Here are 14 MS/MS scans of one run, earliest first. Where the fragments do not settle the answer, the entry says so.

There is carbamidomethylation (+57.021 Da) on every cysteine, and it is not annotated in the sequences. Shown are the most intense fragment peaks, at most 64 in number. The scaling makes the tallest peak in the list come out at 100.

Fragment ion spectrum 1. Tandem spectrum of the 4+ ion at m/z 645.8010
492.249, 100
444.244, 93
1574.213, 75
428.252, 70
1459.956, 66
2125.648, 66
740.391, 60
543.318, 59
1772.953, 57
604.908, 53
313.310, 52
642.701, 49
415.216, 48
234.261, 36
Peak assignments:
m/z 492.25: y4
m/z 444.24: b4
m/z 543.32: b5
m/z 415.22: b8^2+
m/z 428.25: y4-CH4SO
m/z 740.39: b7-H2O
Candidate: KSLDVQSANNDEQNNDSTKPM[Oxidation]TK 0.60

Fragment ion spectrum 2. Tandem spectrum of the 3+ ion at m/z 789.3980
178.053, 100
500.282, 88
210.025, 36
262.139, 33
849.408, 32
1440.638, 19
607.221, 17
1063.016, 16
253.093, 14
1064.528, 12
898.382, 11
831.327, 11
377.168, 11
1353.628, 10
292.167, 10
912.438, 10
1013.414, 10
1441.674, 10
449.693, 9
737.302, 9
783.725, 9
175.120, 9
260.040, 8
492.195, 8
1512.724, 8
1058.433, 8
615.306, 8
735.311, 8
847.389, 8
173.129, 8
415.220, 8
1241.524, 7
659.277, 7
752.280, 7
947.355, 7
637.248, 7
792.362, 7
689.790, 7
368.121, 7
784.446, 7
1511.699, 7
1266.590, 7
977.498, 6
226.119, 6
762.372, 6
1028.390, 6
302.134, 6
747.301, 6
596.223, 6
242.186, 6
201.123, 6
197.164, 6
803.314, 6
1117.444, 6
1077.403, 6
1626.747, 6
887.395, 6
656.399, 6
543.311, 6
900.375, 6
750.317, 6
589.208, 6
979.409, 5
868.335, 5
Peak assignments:
m/z 175.12: y1
m/z 500.28: y4
m/z 615.31: y5
m/z 762.37: y6
m/z 849.41: y7
m/z 977.50: y8
m/z 1064.53: y9
m/z 1266.59: y11
m/z 1353.63: y12
m/z 1440.64: y13
m/z 1511.70: y14
m/z 912.44: y17^2+
m/z 1063.02: y20^2+
m/z 242.19: b2
m/z 543.31: b5
m/z 656.40: b6
m/z 784.45: b7
m/z 847.39: y16-NH3^2+
m/z 783.73: prec-NH3^3+
m/z 302.13: internal TAE
m/z 415.22: internal ITAE
Candidate: KITAELQAASSSDSKSFDPVER 0.99
Chemical formula: C100H164N28O38; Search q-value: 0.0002

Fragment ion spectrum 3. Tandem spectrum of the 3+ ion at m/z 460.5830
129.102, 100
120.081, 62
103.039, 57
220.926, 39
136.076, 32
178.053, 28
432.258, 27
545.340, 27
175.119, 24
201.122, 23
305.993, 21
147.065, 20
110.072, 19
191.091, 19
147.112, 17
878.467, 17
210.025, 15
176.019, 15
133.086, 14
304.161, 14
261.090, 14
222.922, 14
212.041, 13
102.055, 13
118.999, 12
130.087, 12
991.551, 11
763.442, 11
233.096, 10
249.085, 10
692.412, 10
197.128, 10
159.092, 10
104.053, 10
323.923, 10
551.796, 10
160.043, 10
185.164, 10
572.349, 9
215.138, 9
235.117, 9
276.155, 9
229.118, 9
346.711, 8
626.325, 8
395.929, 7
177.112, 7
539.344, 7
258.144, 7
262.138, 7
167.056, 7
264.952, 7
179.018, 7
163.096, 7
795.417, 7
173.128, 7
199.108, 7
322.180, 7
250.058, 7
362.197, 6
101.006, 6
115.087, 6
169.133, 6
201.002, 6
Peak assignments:
m/z 175.12: y1
m/z 304.16: y2
m/z 432.26: y3
m/z 545.34: y4
m/z 692.41: y5
m/z 346.71: y5^2+
m/z 763.44: y6
m/z 878.47: y7
m/z 991.55: y8
m/z 626.33: y10^2+
m/z 551.80: y9-H2O^2+
m/z 102.06: imm(E)
m/z 104.05: imm(M)
m/z 120.08: imm(F)
Candidate: KMELDAFLKER 0.99
Chemical formula: C61H102N16O18S; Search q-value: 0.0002

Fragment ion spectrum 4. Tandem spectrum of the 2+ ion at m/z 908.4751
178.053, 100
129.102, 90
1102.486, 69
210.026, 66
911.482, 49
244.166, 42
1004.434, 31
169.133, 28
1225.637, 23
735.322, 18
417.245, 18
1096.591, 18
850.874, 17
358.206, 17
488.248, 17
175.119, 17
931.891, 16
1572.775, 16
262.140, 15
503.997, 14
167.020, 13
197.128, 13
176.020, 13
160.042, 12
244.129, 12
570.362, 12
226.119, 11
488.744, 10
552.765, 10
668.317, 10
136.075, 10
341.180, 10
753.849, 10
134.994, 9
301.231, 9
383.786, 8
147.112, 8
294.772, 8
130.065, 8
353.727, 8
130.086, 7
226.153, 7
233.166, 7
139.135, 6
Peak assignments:
m/z 147.11: y1
m/z 244.17: y2
m/z 358.21: y3
m/z 570.36: y5
m/z 911.48: y8
m/z 1096.59: y10
m/z 1225.64: y11
m/z 1572.78: b15
m/z 129.10: y1-H2O
m/z 130.09: y1-NH3
m/z 226.15: y2-H2O
m/z 341.18: y3-NH3
m/z 668.32: internal PEDVLN
Candidate: VSFSGIEGKPEDVLNPK 0.90
Chemical formula: C81H130N20O27; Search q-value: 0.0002

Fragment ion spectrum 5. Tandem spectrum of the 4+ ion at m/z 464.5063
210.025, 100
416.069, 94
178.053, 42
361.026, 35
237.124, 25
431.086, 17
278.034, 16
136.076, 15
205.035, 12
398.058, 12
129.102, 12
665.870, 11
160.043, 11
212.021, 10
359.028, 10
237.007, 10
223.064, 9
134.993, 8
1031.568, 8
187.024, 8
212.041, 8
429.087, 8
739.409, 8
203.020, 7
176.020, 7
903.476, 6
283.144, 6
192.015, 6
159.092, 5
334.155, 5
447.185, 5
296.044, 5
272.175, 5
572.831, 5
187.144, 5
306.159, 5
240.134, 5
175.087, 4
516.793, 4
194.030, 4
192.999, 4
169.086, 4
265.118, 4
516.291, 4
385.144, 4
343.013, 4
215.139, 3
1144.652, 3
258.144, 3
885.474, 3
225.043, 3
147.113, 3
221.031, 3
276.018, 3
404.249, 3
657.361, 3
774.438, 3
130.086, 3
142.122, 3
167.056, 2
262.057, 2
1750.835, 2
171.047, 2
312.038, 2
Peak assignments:
m/z 147.11: y1
m/z 404.25: y3
m/z 774.44: y6
m/z 903.48: y7
m/z 1031.57: y8
m/z 516.29: y8^2+
m/z 1144.65: y9
m/z 572.83: y9^2+
m/z 665.87: y10^2+
m/z 739.41: y11^2+
m/z 215.14: b2
m/z 129.10: y1-H2O
m/z 130.09: y1-NH3
m/z 258.14: y2-H2O
m/z 885.47: y7-H2O
m/z 657.36: y10-NH3^2+
m/z 187.14: a2
m/z 136.08: imm(Y)
m/z 159.09: imm(W)
m/z 516.79: y8^2+ M+1
Candidate: ITYFWIKEQIEKEK 0.90
Chemical formula: C89H135N19O24; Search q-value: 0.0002

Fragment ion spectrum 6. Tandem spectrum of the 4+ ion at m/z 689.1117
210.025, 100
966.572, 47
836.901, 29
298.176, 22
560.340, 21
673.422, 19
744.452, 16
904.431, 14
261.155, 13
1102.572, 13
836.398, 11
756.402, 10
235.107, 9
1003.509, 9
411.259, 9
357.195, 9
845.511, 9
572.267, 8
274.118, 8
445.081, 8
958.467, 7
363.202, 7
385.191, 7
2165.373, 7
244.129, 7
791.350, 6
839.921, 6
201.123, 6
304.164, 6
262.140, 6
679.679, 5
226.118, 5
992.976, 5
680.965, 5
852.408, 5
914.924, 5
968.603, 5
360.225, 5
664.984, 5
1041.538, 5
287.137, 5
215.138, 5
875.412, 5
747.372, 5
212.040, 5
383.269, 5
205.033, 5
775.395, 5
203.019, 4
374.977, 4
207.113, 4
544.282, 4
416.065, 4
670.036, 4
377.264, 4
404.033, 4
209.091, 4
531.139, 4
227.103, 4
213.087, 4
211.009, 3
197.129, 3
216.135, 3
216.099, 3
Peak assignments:
m/z 261.16: y2
m/z 360.23: y3
m/z 560.34: y5
m/z 673.42: y6
m/z 744.45: y7
m/z 845.51: y8
m/z 544.28: b5
m/z 791.35: b7
m/z 904.43: b8
m/z 1003.51: b9
m/z 1102.57: b10
m/z 775.40: b14^2+
m/z 839.92: b15^2+
m/z 244.13: y2-NH3
Candidate: KVVGCSCLVVKDFGEETTALSIVNK 0.99
Chemical formula: C119H201N31O39S2; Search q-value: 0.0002

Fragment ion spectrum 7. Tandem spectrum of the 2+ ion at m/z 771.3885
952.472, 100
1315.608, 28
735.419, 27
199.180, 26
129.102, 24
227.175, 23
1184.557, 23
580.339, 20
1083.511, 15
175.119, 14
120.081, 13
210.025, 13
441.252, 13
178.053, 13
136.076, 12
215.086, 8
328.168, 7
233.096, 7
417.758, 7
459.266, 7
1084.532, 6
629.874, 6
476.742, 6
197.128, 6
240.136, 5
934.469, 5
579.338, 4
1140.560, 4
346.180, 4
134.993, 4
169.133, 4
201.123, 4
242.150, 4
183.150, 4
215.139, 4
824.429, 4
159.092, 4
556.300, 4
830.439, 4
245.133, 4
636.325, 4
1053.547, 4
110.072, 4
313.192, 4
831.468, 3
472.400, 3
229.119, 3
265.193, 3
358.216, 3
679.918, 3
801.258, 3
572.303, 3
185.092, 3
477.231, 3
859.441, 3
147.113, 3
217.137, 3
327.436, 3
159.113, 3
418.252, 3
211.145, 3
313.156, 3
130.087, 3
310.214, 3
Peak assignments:
m/z 175.12: y1
m/z 952.47: y8
m/z 476.74: y8^2+
m/z 1083.51: y9
m/z 1184.56: y10
m/z 1315.61: y11
m/z 227.18: b2
m/z 358.22: b3
m/z 459.27: b4
m/z 934.47: y8-H2O
m/z 441.25: b4-H2O
m/z 572.30: b5-H2O
m/z 199.18: a2
m/z 185.09: internal PS
m/z 201.12: internal SL
m/z 215.09: internal MT-H2O
m/z 217.14: internal IM-CO
m/z 233.10: internal MT
m/z 245.13: internal IM
m/z 328.17: internal IMT-H2O
m/z 346.18: internal IMT
m/z 136.08: imm(Y)
Candidate: IIMTMPSYTSLER 0.90
Chemical formula: C67H112N16O21S2; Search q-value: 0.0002

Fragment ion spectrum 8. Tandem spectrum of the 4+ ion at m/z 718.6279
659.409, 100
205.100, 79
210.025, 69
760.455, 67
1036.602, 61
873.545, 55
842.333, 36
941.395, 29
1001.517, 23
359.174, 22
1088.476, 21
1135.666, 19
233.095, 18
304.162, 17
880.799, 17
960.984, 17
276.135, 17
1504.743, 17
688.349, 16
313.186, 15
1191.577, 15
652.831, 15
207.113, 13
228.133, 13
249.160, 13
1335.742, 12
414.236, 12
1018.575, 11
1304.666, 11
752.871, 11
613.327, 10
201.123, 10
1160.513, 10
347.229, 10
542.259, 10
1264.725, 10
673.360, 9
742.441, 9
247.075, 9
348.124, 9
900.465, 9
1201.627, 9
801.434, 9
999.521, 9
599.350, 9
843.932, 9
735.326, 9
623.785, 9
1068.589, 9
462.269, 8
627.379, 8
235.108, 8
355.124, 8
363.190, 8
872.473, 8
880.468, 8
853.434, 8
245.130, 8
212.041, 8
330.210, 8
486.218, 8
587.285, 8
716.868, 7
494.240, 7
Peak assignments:
m/z 347.23: y3
m/z 659.41: y6
m/z 330.21: y6^2+
m/z 760.46: y7
m/z 873.55: y8
m/z 1036.60: y9
m/z 1135.67: y10
m/z 1264.73: y11
m/z 1335.74: y12
m/z 1068.59: y19^2+
m/z 880.47: y24^3+
m/z 233.10: b2
m/z 348.12: b3
m/z 742.44: y7-H2O
m/z 1018.58: y9-H2O
m/z 1304.67: b24-H2O^2+
m/z 205.10: a2
m/z 201.12: internal SL
m/z 247.08: internal MD
m/z 313.19: internal PSK
m/z 414.24: internal TPSK
m/z 880.80: y24^3+ M+1
Candidate: TMDSTSLTSEKLELAEVYLTPSKTVK 0.90
Chemical formula: C125H211N29O45S; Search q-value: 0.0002

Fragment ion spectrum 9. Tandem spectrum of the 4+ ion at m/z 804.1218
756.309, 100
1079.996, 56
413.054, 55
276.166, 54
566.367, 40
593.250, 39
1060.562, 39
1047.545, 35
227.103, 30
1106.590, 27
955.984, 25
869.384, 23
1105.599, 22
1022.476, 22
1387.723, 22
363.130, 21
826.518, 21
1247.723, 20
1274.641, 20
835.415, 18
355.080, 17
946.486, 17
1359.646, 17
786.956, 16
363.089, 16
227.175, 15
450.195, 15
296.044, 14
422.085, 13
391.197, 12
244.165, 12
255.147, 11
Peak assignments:
m/z 276.17: y2
m/z 391.20: y3
m/z 593.25: y5
m/z 756.31: y6
m/z 869.38: y7
m/z 1022.48: b19^2+
m/z 1080.00: b20^2+
Candidate: GMGTNLFDKPSHPNSPTVYDWLYSDDTR 0.90
Chemical formula: C142H205N37O47S; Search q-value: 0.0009

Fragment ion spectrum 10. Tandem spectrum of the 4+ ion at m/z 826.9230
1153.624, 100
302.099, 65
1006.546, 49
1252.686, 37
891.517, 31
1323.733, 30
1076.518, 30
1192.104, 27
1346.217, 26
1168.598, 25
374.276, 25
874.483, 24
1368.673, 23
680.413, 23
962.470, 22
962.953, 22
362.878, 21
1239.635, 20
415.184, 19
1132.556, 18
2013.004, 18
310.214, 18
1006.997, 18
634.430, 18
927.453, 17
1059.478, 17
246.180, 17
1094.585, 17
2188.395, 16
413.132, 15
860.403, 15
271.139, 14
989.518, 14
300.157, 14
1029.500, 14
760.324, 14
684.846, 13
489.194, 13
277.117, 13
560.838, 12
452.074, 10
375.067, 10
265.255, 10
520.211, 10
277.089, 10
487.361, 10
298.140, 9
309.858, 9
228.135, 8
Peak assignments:
m/z 246.18: y2
m/z 374.28: y3
m/z 487.36: y4
m/z 634.43: y5
m/z 891.52: y7
m/z 1006.55: y8
m/z 1153.62: y9
m/z 1252.69: y10
m/z 1323.73: y11
m/z 1346.22: y24^2+
m/z 271.14: b3
m/z 1076.52: b21^2+
m/z 989.52: y8-NH3
m/z 300.16: internal EAV
m/z 302.10: internal ADD
m/z 310.21: internal PLV
m/z 415.18: internal ADDL
m/z 489.19: internal PDFE
Candidate: AQADDLPLVGNKAPDFEAEAVFDQEFIKVK 0.90
Chemical formula: C150H230N36O48; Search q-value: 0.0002

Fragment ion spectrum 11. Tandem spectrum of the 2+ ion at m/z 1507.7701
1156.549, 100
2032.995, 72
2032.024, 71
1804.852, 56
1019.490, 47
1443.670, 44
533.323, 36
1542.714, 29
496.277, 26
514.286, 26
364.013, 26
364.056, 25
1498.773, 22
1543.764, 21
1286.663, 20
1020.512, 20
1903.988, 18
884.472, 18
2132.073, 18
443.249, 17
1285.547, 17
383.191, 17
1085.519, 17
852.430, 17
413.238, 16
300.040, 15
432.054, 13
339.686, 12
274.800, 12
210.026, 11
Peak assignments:
m/z 533.32: y4
m/z 1019.49: y9
m/z 1156.55: y10
m/z 1443.67: y13
m/z 1542.71: y14
m/z 1804.85: y16
m/z 443.25: b4
m/z 514.29: b5
m/z 884.47: b8
m/z 496.28: b5-H2O
m/z 1498.77: prec-H2O^2+
m/z 413.24: internal ILDA
Candidate: TILDAIEQVGGIYVVTADHGNAEDMVKR 0.90
Chemical formula: C130H212N36O44S; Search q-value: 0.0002

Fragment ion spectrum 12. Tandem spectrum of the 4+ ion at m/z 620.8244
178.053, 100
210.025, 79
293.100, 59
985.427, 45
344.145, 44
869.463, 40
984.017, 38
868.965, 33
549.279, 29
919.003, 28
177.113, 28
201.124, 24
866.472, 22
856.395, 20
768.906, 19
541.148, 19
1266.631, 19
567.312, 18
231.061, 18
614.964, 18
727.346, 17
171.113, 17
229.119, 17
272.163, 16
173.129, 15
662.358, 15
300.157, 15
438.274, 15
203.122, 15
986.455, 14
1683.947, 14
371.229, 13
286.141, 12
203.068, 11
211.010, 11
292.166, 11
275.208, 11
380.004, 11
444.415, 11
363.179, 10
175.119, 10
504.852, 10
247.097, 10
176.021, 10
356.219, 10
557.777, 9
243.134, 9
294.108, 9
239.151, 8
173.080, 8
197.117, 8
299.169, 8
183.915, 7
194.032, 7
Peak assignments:
m/z 275.21: y2
m/z 438.27: y3
m/z 567.31: y4
m/z 866.47: y6
m/z 1266.63: y10
m/z 768.91: y13^2+
m/z 868.97: y15^2+
m/z 984.02: y17^2+
m/z 171.11: b2
m/z 286.14: b3
m/z 869.46: y15^2+ M+1
Candidate: GIDDIMVSLAAKDGIDWLEYKK 0.90
Chemical formula: C112H178N26O35S; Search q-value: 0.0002

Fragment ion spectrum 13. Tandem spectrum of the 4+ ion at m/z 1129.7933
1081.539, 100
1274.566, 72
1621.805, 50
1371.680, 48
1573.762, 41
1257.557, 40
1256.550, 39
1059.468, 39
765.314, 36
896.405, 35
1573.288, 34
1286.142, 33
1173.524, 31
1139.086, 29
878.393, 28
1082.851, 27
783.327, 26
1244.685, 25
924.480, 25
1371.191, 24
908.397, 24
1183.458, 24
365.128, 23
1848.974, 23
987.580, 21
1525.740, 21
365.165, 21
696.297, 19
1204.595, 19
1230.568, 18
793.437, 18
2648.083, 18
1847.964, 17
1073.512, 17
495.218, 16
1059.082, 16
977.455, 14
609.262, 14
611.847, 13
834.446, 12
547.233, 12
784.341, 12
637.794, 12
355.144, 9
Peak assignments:
m/z 987.58: y9
m/z 1244.69: y11
m/z 793.44: y14^2+
m/z 1847.96: y16
m/z 924.48: y16^2+
m/z 1059.08: y19^2+
m/z 1139.09: y20^2+
m/z 1204.60: y21^2+
m/z 1286.14: y22^2+
m/z 1371.19: y24^2+
m/z 1573.29: y27^2+
m/z 1621.81: y28^2+
m/z 1081.54: y28^3+
m/z 495.22: b4
m/z 609.26: b5
m/z 696.30: b6
m/z 783.33: b7
m/z 896.41: b8
m/z 1059.47: b9
m/z 1173.52: b10
m/z 1274.57: b11
m/z 637.79: b11^2+
m/z 765.31: b7-H2O
m/z 878.39: b8-H2O
m/z 1256.55: b11-H2O
m/z 1257.56: b11-NH3
m/z 908.40: b16-NH3^2+
m/z 355.14: internal PPC
m/z 365.13: internal CFG
m/z 1848.97: y16 M+1
Candidate: IHDENSSLYNTPPCFGIYMCGLVFDDLLEQGGLKEVEKK 0.90
Chemical formula: C200H307N49O64S3; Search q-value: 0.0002

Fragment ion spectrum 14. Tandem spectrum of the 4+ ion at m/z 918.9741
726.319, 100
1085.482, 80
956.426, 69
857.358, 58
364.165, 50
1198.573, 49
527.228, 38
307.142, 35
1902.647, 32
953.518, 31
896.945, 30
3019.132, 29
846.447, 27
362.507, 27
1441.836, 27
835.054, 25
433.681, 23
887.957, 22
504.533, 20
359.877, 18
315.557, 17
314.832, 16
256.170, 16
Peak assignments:
m/z 307.14: y2
m/z 364.17: y3
m/z 527.23: y4
m/z 726.32: y6
m/z 857.36: y7
m/z 956.43: y8
m/z 1085.48: y9
m/z 1198.57: y10
Candidate: AVGESVEKPLLYYNNNIVGTVTLLEVMAQYGCK 0.90
Chemical formula: C164H262N40O51S2; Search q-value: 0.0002

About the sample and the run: The sample material stems from Arabidopsis thaliana. Experimental condition: strain: Col-0; material: seedlings; time: 2 weeks old. Protease: trypsin. Instrument used: Q Exactive. Fragmentation used: HCD.